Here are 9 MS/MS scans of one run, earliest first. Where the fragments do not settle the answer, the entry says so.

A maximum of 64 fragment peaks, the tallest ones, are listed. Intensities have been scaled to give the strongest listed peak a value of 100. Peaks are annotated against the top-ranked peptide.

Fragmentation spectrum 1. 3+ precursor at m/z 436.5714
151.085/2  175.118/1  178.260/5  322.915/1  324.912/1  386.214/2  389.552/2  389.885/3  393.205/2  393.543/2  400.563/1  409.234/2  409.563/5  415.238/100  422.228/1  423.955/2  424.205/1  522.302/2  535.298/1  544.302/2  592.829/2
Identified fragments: 415.24 parent-CH4SO+++ | 386.21 b3+ | 522.30 y4+ | 175.12 y1+
Best candidate: RTQPM[Oxidation]RFVTR [0.90]

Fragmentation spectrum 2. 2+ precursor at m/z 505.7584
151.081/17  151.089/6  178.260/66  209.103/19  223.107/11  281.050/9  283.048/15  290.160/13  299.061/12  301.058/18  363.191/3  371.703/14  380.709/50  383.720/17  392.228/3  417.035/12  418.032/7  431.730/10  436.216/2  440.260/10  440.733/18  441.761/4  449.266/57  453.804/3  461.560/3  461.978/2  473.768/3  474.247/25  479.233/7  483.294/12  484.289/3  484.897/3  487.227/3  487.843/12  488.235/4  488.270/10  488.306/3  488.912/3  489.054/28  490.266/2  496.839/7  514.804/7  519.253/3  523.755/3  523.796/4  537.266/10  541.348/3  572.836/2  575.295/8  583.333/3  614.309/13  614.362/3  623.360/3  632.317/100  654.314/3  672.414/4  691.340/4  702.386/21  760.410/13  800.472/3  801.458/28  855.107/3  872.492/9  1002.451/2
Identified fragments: 632.32 y6+ | 380.71 y7++ | 474.25 y4+ | 371.70 y7-H2O++ | 614.31 y6-H2O+ | 760.41 y7+ | 223.11 a2+ | 537.27 b5+ | 575.30 y5+ | 519.25 b5-H2O+ | 436.22 b4+
Best candidate: SYKGTPAMR [0.99]

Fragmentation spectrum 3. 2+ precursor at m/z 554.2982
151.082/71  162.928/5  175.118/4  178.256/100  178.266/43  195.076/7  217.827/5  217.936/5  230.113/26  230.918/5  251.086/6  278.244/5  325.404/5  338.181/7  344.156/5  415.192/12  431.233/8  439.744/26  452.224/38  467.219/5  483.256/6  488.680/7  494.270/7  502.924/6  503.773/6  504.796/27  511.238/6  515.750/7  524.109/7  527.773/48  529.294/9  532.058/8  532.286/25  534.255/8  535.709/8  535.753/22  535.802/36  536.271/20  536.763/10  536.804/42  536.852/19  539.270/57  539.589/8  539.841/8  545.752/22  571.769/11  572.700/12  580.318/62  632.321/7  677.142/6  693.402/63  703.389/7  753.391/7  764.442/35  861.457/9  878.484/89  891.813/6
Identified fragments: 878.48 y7+ | 693.40 y5+ | 580.32 y4+ | 452.22 y3+ | 764.44 y6+ | 439.74 y7++ | 230.11 b2+ | 415.19 b4+ | 861.46 y7-NH3+ | 431.23 y7-NH3++ | 338.18 y2+ | 753.39 b7-NH3+ | 503.77 y8++ | 344.16 b3+ | 175.12 y1+
Best candidate: TQNALKNYR [0.99]

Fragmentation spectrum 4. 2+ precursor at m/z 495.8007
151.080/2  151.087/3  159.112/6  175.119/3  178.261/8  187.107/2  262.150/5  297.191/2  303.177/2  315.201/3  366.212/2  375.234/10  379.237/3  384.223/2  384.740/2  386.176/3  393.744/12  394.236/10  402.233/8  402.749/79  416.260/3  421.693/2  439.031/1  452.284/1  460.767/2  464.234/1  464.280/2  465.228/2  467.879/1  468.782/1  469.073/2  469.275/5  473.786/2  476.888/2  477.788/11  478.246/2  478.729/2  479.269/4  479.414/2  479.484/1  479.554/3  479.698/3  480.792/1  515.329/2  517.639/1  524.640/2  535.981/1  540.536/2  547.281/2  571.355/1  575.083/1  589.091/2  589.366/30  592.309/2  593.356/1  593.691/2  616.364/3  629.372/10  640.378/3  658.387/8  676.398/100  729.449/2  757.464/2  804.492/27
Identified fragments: 676.40 y6+ | 402.75 y7++ | 589.37 y5+ | 804.49 y7+ | 393.74 y7-H2O++ | 394.24 y7-NH3++ | 375.23 y3+ | 402.23 b4+ | 658.39 y6-H2O+ | 159.11 a2+ | 262.15 y2+ | 616.36 b6+ | 175.12 y1+ | 315.20 b3+ | 729.45 b7+ | 384.22 b4-H2O+ | 187.11 b2+ | 297.19 b3-H2O+ | 571.36 y5-H2O+ | 452.28 y8++
Best candidate: SVKSTIISR [0.99]

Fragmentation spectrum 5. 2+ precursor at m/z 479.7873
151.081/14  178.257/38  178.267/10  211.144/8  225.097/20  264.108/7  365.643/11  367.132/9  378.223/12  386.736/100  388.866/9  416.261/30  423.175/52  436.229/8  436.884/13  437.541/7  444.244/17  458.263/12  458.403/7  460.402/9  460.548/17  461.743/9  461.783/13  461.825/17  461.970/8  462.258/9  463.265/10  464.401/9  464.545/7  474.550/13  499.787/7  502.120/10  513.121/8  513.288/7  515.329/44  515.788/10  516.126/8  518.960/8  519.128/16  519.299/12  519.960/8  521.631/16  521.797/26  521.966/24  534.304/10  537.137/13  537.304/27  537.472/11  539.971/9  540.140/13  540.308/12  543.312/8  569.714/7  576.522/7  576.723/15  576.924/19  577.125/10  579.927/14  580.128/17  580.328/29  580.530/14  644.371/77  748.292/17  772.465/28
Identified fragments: 386.74 y7++ | 644.37 y6+ | 515.33 y5+ | 416.26 y4+ | 772.47 y7+ | 444.24 b4+ | 378.22 y7-NH3++ | 543.31 b5+
Best candidate: SVKEVLGRA [0.50]; else SVKEVALGR [0.40]
Another sequence also explains some of the peaks.

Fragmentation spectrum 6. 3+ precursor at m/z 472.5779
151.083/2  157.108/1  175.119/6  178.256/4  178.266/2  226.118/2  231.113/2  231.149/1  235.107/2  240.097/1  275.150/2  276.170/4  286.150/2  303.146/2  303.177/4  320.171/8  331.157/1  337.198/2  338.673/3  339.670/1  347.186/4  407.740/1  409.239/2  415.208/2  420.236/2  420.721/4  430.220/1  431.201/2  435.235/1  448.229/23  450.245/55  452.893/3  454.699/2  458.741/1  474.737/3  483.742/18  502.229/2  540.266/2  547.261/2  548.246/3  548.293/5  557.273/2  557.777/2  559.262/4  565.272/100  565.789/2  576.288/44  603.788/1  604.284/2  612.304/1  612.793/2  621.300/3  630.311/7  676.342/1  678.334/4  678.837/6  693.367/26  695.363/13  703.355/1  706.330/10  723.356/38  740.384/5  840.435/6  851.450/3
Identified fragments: 565.27 y4+ | 450.25 y3+ | 576.29 b4+ | 723.36 b5+ | 693.37 y5+ | 448.23 b3+ | 483.74 b7++ | 695.36 a5+ | 706.33 b5-NH3+ | 320.17 b2+ | 630.31 y9++ | 840.44 y6+ | 175.12 y1+ | 548.29 a4+ | 559.26 b4-NH3+ | 303.18 y2+ | 420.72 y6++ | 276.17 internal FK | 347.19 y5++ | 548.25 y4-NH3+ | 621.30 b9++ | 851.45 b6+ | 338.67 y5-NH3++ | 474.74 b7-H2O++ | 286.15 y2-NH3+ | 612.79 b9-NH3++ | 420.24 a3+ | 547.26 y4-H2O+ | 540.27 y8-NH3++ | 557.78 b8++ iso1 | 431.20 b3-NH3+ | 303.15 b2-NH3+ | 557.27 b8++ | 676.34 y5-NH3+ | 430.22 b3-H2O+ | 157.11 y1-H2O+ | 612.30 b9-H2O++
Best candidate: RYQQFKDFQR [0.99]

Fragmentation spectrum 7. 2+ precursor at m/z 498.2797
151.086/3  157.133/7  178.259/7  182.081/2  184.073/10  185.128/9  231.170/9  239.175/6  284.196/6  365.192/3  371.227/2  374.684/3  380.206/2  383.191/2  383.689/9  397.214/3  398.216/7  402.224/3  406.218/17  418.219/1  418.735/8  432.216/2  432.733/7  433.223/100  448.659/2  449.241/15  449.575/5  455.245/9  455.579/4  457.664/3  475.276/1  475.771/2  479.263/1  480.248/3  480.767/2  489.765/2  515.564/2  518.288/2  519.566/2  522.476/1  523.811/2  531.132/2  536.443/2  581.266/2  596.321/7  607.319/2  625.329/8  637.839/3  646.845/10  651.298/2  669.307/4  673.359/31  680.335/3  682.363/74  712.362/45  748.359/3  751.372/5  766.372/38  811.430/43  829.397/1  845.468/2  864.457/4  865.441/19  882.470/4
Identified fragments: 433.22 y8-NH3++ | 712.36 y6+ | 811.43 y7+ | 865.44 y8-NH3+ | 406.22 y7++ | 185.13 b2+ | 625.33 y5+ | 432.73 b8++ | 157.13 a2+ | 284.20 b3+ | 751.37 b7+ | 882.47 y8+ | 864.46 b8+ | 365.19 internal NHI | 397.21 y7-H2O++ | 489.77 parent-NH3++ | 371.23 b4+ | 607.32 y5-H2O+ | 479.26 y4-NH3+
Best candidate: LAVSENHIL [0.99]

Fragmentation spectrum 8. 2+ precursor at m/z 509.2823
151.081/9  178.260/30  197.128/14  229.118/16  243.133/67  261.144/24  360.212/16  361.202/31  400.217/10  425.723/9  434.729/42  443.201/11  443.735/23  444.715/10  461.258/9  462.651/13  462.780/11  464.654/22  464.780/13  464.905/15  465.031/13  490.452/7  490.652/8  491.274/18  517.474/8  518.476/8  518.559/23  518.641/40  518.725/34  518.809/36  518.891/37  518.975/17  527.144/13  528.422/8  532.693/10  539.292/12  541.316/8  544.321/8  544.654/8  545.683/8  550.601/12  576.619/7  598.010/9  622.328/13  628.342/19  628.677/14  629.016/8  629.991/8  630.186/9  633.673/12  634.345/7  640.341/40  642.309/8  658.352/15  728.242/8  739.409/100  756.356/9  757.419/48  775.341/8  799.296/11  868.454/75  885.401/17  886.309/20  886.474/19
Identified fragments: 739.41 b7-H2O+ | 868.45 b8-H2O+ | 243.13 y2-H2O+ | 757.42 b7+ | 434.73 b8-H2O++ | 640.34 b6-H2O+ | 261.14 y2+ | 443.74 b8++ | 360.21 y3+ | 229.12 internal VE | 658.35 b6+ | 539.29 b5-H2O+ | 461.26 y4+
Best candidate: EASRLTVEL [0.98]

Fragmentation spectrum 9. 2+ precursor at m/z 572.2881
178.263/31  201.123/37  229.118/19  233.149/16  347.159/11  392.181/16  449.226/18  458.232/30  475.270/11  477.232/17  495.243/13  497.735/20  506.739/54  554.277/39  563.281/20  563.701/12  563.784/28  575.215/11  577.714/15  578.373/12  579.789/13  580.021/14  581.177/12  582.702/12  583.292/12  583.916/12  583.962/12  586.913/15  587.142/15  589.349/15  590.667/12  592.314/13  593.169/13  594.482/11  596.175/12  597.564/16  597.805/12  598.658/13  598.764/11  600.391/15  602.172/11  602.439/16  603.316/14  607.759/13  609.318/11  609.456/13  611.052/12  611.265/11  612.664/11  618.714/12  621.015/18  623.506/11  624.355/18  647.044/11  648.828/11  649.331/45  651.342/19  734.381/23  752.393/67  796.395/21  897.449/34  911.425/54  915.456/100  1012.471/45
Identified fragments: 915.46 y7+ | 752.39 y6+ | 506.74 b8++ | 911.43 b7+ | 1012.47 b8+ | 649.33 b5+ | 201.12 a2+ | 897.45 y7-H2O+ | 458.23 y7++ | 734.38 y6-H2O+ | 796.40 b6+ | 497.74 b8-H2O++ | 563.28 parent-H2O++ | 651.34 y5+ | 229.12 b2+ | 449.23 y7-H2O++ | 477.23 y4-H2O+ | 233.15 y2+ | 392.18 b3+ | 495.24 y4+
Best candidate: DLYTRFDTL [0.99]

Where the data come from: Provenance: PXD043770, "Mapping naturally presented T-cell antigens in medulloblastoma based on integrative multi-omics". Sample origin: Homo sapiens. Sample conditions: material: brain tumor tissue; clinical group: medulloblastoma; extract: HLA class I immunoprecipitation (W6/32). The spectra come from peptides that were not subjected to protease digestion. MS instrument: Orbitrap Fusion Lumos | fragmentation: CID.